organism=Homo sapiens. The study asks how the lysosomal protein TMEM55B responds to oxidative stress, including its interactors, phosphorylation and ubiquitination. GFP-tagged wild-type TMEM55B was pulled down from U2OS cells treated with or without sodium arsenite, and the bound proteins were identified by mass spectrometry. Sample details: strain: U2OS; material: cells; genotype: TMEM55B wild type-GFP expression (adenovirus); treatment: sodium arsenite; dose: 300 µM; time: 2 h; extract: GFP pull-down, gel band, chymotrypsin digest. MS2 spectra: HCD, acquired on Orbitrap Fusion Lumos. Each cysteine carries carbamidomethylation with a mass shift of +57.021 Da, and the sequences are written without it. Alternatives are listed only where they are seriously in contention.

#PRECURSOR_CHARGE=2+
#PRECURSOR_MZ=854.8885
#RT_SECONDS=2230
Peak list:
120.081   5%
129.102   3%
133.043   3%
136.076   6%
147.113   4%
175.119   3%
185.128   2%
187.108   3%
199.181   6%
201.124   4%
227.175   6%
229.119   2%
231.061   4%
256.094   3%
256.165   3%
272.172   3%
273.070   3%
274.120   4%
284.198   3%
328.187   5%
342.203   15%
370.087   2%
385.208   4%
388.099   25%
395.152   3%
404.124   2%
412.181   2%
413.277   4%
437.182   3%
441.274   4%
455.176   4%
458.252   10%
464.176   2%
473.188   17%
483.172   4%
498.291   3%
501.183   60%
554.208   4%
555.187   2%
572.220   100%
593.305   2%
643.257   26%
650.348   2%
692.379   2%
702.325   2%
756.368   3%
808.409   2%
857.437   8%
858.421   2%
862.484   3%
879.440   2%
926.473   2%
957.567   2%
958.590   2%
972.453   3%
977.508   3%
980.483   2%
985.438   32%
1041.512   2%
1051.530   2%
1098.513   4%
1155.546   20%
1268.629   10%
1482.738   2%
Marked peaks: Imm-Y at 136.076, b(4) at 395.152, y(1) at 175.119, y(9)-CH4SO at 977.508, y(6) at 756.368, Imm-C(cam) at 133.043, y(8) at 926.473, y(5) at 593.305, y(9) at 1041.512, b(5) at 555.187
Suggested sequence: [Gln->pyro-Glu]-QPADCLDGLYALM[Oxidation]SR
ID confidence: 90%
Formula: C72H113N19O25S2; Mass error: +1.6 ppm; Share of listed intensity explained: 6%; Bonds covered: 7 of 14; Observed mass: 1707.762 Da; Order not shown by the fragments: Q1-D4, G8-L9, A11-S14
Probably mixed in: ILDVIGLPGEEDWPR (2+, m/z 854.95): b(2) at 227.175, y(2) at 272.172, b(3) at 342.203, y(3) at 458.252, y(8) at 985.438, y(9) at 1098.513, y(10) at 1155.546, y(11) at 1268.629